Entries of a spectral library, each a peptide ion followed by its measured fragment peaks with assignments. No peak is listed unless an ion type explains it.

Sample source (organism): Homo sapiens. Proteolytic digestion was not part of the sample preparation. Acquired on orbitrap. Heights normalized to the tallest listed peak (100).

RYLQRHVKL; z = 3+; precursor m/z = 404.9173
84.045 (7) [imm Q-NH3]
84.082 (39) [imm K-NH3]
86.097 (52) [imm L/I]
101.071 (3) [imm Q]
110.072 (22) [imm H]
112.088 (3) [imm R-NH3]
132.102 (22) [y1]
136.076 (8) [imm Y]
209.140 (4) [internal HV-CO]
228.171 (3) [internal VK]
237.134 (4) [internal HV]
243.171 (4) [y2-NH3]
260.198 (7) [y2]
320.172 (5) [b2]
350.700 (3) [b5-NH3^2]
399.244 (3) [precursor-NH3^3]
433.253 (3) [b3]
468.763 (4) [b7-NH3^2]
700.392 (10) [b5-NH3]
717.418 (38) [b5]
837.451 (25) [b6-NH3]
854.476 (60) [b6]
925.550 (74) [a7]
953.547 (37) [b7]
1064.616 (21) [b8-NH3]
1081.640 (100) [b8]
How sure: 99%